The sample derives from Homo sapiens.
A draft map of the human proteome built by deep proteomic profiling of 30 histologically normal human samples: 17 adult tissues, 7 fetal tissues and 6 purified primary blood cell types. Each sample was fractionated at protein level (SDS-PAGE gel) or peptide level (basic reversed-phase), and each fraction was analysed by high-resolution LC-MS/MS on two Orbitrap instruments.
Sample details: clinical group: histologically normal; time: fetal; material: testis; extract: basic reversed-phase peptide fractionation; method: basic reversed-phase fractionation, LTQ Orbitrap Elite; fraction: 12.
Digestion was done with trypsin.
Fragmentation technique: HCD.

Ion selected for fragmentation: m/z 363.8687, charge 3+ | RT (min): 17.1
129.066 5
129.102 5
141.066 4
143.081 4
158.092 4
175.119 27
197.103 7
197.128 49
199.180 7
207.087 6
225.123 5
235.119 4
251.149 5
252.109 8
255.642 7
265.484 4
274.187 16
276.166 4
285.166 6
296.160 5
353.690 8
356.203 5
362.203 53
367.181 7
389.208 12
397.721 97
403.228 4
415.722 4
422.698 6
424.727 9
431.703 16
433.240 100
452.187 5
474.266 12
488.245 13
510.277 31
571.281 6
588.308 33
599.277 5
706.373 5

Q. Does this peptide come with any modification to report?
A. Yes, cyclisation to pyroglutamate on the N-terminus.

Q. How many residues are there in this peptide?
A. 10 residues in total.

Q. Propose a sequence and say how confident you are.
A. [Gln->pyro-Glu]-QLAAGRPHTR (near certain, 99%)

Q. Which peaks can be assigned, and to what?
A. internal AG (129.066), internal AA (143.081), y1-NH3 (158.092), y1 (175.119), a2 (197.128), b2 (225.123), internal PH (235.119), y4(2+) (255.642), y7(3+) (265.484), y2 (276.166), internal AGR (285.166), b3 (296.160), y6-NH3(2+) (353.690), internal AAGR (356.203), y6(2+) (362.203), y7-NH3(2+) (389.208), y7(2+) (397.721), y8-NH3(2+) (424.727), y8(2+) (433.240), y4 (510.277), y6-NH3 (706.373)